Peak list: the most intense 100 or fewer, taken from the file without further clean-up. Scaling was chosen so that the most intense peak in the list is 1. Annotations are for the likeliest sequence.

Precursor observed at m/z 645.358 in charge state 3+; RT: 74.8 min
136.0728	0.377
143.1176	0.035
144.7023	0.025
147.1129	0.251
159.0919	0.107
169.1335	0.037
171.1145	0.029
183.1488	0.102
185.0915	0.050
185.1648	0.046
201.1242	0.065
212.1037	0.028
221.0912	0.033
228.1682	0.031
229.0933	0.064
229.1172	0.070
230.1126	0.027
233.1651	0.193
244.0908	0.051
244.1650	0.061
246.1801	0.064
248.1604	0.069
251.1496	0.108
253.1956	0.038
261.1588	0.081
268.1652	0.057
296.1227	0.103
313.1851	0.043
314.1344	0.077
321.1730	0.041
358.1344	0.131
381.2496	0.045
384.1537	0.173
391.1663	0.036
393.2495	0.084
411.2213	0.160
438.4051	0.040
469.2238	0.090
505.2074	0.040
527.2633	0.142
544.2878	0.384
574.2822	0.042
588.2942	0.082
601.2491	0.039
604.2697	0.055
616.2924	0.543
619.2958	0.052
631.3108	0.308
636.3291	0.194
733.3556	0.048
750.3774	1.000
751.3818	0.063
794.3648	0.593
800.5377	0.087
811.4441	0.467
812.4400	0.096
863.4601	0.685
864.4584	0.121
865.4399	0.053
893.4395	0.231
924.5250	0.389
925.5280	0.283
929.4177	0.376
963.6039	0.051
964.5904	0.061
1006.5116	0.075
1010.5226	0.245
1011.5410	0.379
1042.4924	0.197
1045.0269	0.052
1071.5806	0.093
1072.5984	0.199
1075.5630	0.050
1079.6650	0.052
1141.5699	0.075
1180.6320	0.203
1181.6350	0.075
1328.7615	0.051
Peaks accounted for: 147.1129 (y1) | 159.0919 (W immonium) | 212.1037 (internal-TQ-H2O) | 228.1682 (y2-H2O) | 229.0933 (internal-NN) | 230.1126 (internal-TQ) | 233.1651 (internal-LF-CO) | 244.0908 (internal-NE) | 246.1801 (y2) | 261.1588 (internal-LF) | 268.1652 (internal-PLG) | 321.1730 (b5++) | 358.1344 (internal-NNE) | 381.2496 (internal-PLGL) | 393.2495 (y3) | 527.2633 (b4-NH3) | 544.2878 (b4) | 619.2958 (y5-NH3) | 636.3291 (y5) | 733.3556 (y6-NH3) | 750.3774 (y6) | 751.3818 (y6 M+1) | 811.4441 (b7) | 812.4400 (b7 M+1) | 863.4601 (y7) | 864.4584 (y7 M+1) | 924.5250 (b8) | 925.5280 (b8 M+1) | 1010.5226 (y8) | 1071.5806 (b9) | 1180.6320 (y10) | 1181.6350 (y10 M+1)
Assignment: KWTQPLGLFINNEFVK
ID confidence: 0.99
Matched intensity: 51%
Backbone bonds with an ion: 11 of 15
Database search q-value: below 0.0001
Measured neutral mass: 1933.052 Da
Order not fixed by the main ion series: K1-Q4, N12-E13
Probable second peptide in the scan: HLSMFPTDLVYGYYTK (3+, m/z 645.65): 248.1604 (y2) | 251.1496 (b2) | 411.2213 (y3) | 469.2238 (b4) | 574.2822 (y4) | 616.2924 (b5) | 631.3108 (y5) | 794.3648 (y6) | 893.4395 (y7) | 929.4177 (b8) | 1042.4924 (b9) | 1141.5699 (b10)

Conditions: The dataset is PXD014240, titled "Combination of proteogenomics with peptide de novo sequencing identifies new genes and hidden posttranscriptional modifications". Organism of origin: Sordaria macrospora. The sample: strain: R19027 (wild type); genotype: wild type; genome: PRJNA391581; material: mycelium; time: 7 days; medium: BMM liquid medium; method: trypsin digestion, pH 8. Digest: trypsin.